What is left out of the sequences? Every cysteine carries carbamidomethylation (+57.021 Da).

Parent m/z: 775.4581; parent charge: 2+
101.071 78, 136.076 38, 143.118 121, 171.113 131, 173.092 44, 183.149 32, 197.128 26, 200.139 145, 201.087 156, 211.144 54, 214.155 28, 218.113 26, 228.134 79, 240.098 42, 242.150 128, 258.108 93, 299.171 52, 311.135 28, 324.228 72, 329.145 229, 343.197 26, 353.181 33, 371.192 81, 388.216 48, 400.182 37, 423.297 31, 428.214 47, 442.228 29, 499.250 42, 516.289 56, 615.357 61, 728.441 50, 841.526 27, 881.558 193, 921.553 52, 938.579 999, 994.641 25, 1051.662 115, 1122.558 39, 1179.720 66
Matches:
1. AVAEQIPLLVQGVRG - 99%
Mods: none | Theoretical neutral mass: 1548.8988 Da | Share of listed intensity explained: 87%
Labelled peaks: 516.289 = y5, 615.357 = y6, 728.441 = y7, 841.526 = y8, 938.579 = y9, 1051.662 = y10, 1179.720 = y11, 171.113 = b2, 242.150 = b3, 371.192 = b4, 499.250 = b5, 921.553 = y9-NH3, 353.181 = b4-H2O, 143.118 = a2, 214.155 = a3, 343.197 = a4, 173.092 = AE-CO internal, 183.149 = IP-CO internal, 200.139 = VQ-CO internal, 201.087 = AE internal, 211.144 = IP internal, 228.134 = VQ internal, 240.098 = EQ-H2O internal, 258.108 = EQ internal, 311.135 = AEQ-H2O internal, 324.228 = IPL internal, 329.145 = AEQ internal, 423.297 = PLLV internal, 428.214 = VAEQ internal, 442.228 = AEQI internal, 101.071 = Imm-Q

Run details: Sample origin: Homo sapiens. Conditions of this sample: clinical group: histologically normal; time: adult; material: platelets; extract: SDS-PAGE gel protein fractionation; method: gel fractionation, LTQ Orbitrap Velos; fraction: 37. MS2 fragmentation method: HCD.